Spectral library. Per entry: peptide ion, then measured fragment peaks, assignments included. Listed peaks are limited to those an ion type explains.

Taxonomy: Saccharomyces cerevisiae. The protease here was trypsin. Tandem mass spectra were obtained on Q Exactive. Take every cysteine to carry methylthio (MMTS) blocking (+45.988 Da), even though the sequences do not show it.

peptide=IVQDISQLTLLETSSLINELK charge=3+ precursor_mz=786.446
BEGIN PEAKS
#1 (185.164,0.77) a2
#2 (213.159,0.50) b2
#3 (215.138,0.26) int(LT)
#4 (216.097,0.22) int(SQ)
#5 (243.133,0.25) int(LE)
#6 (244.092,0.43) int(QD)
#7 (260.196,0.29) y2
#8 (329.180,0.19) int(ISQ)
#9 (341.217,0.23) b3
#10 (357.175,0.44) int(QDI)
#11 (456.243,0.53) b4
#12 (503.281,0.76) y4
#13 (541.332,0.19) a5
#14 (569.325,0.41) b5
#15 (616.364,0.65) y5
#16 (729.449,0.31) y6
#17 (784.416,0.32) b7
#18 (816.478,0.74) y7
#19 (897.497,0.28) b8
#20 (903.511,0.83) y8
#21 (980.536,0.61) b9-H2O
#22 (998.547,0.21) b9
#23 (1004.555,1.00) y9
#24 (1093.621,0.23) b10-H2O
#25 (1115.586,0.32) y10-H2O
#26 (1133.600,0.90) y10
#27 (1246.687,0.48) y11
#28 (1359.762,0.16) y12
END PEAKS
Estimated probability: 99%